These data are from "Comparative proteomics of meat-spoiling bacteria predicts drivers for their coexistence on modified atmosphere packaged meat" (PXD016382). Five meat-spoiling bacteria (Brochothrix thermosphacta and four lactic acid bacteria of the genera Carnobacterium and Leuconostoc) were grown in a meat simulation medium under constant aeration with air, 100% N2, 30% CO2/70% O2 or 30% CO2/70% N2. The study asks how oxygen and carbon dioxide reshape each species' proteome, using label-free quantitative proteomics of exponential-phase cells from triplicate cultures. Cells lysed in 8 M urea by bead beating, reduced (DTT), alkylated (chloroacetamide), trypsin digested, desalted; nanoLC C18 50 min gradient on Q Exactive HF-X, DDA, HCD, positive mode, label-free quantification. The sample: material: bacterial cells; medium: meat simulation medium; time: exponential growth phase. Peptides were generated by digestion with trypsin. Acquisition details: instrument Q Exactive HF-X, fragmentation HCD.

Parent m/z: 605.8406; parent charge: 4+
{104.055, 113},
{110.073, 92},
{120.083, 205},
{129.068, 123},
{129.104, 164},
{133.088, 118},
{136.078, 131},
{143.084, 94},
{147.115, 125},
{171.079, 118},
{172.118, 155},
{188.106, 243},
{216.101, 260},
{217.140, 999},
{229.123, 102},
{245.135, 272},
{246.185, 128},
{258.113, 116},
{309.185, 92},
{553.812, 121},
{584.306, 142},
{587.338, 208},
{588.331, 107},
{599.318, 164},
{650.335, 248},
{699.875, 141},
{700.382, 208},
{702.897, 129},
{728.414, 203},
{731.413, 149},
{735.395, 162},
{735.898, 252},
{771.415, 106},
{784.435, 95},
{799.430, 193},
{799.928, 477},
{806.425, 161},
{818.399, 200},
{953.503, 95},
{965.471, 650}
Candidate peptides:
* IDPAKTNIYGGAIALGHPIGASGAR, probability 60%
Fragment ions: 110.07 H immonium, 136.08 Y immonium, 229.12 b2, 553.81 y12++, 702.90 y16++, 728.41 y8, 731.41 y23+++, 784.44 y17++
Likely interfering peptide: GAEFGVGFEAAR (2+, m/z 605.80): 129.07 b2, 258.11 b3, 650.34 y6, 806.43 y8, 953.50 y9